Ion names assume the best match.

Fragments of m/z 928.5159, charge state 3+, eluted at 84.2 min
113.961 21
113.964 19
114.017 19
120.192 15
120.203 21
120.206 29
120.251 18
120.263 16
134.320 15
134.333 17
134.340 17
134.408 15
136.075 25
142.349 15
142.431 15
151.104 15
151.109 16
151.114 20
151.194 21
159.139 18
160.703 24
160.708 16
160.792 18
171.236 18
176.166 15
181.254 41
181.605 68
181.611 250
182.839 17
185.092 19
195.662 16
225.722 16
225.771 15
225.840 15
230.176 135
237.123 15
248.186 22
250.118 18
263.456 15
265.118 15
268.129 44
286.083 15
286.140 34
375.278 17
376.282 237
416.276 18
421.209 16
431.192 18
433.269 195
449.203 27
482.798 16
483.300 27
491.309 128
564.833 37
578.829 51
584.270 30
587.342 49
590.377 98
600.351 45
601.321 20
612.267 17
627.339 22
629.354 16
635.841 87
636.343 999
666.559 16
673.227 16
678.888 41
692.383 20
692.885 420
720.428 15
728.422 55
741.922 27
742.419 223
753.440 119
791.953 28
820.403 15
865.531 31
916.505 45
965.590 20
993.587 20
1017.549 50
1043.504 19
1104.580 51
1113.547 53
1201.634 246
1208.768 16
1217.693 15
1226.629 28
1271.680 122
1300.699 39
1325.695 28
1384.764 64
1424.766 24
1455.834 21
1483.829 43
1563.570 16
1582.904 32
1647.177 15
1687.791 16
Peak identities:
ion	m/z
imm(Y)	136.075
int. PS	185.092
int. PST	286.140
y1	376.282
b3^2	433.269
y2	491.309
b6^2	578.829
y3	590.377
y8^2	601.321
int. PSTYY	612.267
b7-H2O^2	627.339
b7^2	636.343
b8^2	692.885
b9^2	742.419
y4	753.440
b10^2	791.953
b3	865.531
y5	916.505
a5	965.590
b5	993.587
y6	1017.549
y7	1104.580
y8	1201.634
b7	1271.680
y9	1300.699
b8	1384.764
a9	1455.834
b9	1483.829
b10	1582.904
Best hit: [TMT6plex]-YK[TMT6plex]DGAYDLVVPSTYYVDK[TMT6plex] (confidence 0.99)
Monoisotopic mass: 2782.5038 Da
Intensity explained: 63%
Cleavages seen: 14 of 17
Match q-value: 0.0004
Neutral mass: 2782.526 Da
Specificity: one end was not made by the enzyme

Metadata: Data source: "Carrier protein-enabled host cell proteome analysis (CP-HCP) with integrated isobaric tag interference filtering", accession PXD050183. The material is from Escherichia coli. Experimental condition: strain: DH5-alpha; material: cell lysate digest; medium: LB broth. Digestion protease: trypsin. For these measurements the instrument was Orbitrap Fusion and fragmentation was done by HCD.